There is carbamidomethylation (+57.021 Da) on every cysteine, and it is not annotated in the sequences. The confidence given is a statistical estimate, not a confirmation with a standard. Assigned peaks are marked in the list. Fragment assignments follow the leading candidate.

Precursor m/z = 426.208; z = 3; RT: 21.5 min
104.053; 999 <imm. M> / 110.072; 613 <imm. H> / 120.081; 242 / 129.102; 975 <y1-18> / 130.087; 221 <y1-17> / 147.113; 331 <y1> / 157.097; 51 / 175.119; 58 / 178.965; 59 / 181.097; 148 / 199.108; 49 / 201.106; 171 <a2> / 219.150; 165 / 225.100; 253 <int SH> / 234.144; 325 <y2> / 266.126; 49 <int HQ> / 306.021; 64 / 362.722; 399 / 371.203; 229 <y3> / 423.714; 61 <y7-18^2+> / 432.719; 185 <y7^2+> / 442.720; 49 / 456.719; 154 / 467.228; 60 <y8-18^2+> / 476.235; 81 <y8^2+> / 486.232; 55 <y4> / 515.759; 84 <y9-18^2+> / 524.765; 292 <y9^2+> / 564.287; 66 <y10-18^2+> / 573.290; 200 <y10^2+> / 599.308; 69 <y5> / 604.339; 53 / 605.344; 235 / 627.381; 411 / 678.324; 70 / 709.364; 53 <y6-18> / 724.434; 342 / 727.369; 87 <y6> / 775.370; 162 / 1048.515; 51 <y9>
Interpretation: MPPSHQLDHSK (confident, 99%)
Mods: none | Chemical formula: C54H85N17O17S | Bonds covered: 10 of 10 | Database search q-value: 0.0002 | Species: Homo sapiens | Measured neutral mass: 1275.602 Da

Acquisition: Sample source (organism): Homo sapiens. The sample: run type: fraction series; material: kidney cortex biopsy, pooled; fraction: gel slice 13. Digestion of the proteins employed trypsin. MS instrument: Q Exactive HF.